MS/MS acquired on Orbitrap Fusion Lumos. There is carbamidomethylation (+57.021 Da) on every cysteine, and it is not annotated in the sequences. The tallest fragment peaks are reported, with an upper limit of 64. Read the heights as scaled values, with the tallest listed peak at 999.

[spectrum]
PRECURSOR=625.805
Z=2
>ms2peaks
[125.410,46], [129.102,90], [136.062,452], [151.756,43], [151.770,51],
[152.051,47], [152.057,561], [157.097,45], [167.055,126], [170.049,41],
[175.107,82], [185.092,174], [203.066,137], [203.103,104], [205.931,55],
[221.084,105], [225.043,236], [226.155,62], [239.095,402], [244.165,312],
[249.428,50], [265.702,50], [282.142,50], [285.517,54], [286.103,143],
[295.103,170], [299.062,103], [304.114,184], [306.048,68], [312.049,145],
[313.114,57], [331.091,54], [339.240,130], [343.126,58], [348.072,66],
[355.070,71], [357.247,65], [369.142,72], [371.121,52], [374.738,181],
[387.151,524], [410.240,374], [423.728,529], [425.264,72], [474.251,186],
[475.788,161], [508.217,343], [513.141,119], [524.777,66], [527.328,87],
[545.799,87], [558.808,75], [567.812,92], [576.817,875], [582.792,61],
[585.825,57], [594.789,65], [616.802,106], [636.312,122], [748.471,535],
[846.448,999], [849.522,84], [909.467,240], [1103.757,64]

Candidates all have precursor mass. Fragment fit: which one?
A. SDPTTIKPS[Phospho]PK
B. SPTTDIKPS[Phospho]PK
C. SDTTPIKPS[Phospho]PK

C (SDTTPIKPS[Phospho]PK). b and y ions with a match: 5 for A, 4 for B and 9 for C.

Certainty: 0.99
Fragment ions: y1-H2O 129.102, int TT-CO 175.107, int TT-H2O 185.092, b2 203.066, int TT 203.103, y2-H2O 226.155, y2 244.165, b3-H2O 286.103, b3 304.114, int PIK 339.240, y7-H3PO4^2 374.738, b4-H2O 387.151, y4-H3PO4 410.240, y7^2 423.728, y8-H3PO4^2 425.264, y8^2 474.251, y9-H3PO4^2 475.788, y4 508.217, y9^2 524.777, p-H3PO4^2 576.817, p-H2O^2 616.802, y5 636.312, y7-H3PO4 748.471, y7 846.448, y8-H3PO4 849.522, b9-H3PO4 909.467